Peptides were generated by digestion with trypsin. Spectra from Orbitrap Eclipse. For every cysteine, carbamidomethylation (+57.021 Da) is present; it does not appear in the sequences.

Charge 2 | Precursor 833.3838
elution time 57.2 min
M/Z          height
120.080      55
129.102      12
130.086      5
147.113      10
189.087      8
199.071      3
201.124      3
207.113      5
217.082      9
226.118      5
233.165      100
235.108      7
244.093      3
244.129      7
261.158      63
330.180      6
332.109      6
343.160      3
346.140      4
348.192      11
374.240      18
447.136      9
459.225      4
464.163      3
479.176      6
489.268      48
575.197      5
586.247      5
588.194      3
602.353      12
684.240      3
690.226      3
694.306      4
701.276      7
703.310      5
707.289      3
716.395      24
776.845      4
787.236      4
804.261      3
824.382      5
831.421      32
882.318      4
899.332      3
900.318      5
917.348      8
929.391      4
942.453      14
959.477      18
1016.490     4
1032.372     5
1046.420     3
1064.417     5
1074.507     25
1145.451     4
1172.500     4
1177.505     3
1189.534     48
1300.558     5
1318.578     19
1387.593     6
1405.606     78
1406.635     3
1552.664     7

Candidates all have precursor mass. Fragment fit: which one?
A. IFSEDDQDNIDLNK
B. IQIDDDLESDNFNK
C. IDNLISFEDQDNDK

Answer: A
Matching b and y ions: 18 for A, 6 for B and 4 for C.

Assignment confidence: 99%
Peaks accounted for:
120.080 → imm. F
129.102 → y1-H2O
130.086 → y1-NH3
147.113 → y1
189.087 → internal SE-CO
199.071 → internal SE-H2O
207.113 → internal FS-CO
217.082 → internal SE
233.165 → a2
235.108 → internal FS
244.093 → internal DQ
244.129 → y2-NH3
261.158 → b2
330.180 → b3-H2O
332.109 → internal SED
343.160 → internal DNI
348.192 → b3
374.240 → y3
447.136 → internal SEDD
459.225 → b4-H2O
479.176 → internal FSED
489.268 → y4
602.353 → y5
694.306 → y12-H2O++
703.310 → y12++
707.289 → b6
716.395 → y6
776.845 → y13++
824.382 → prec-H2O++
831.421 → y7
942.453 → y8-NH3
959.477 → y8
1064.417 → b9
1074.507 → y9
1172.500 → y10-NH3
1177.505 → b10
1189.534 → y10
1300.558 → y11-H2O
1318.578 → y11
1387.593 → b12-H2O
1405.606 → b12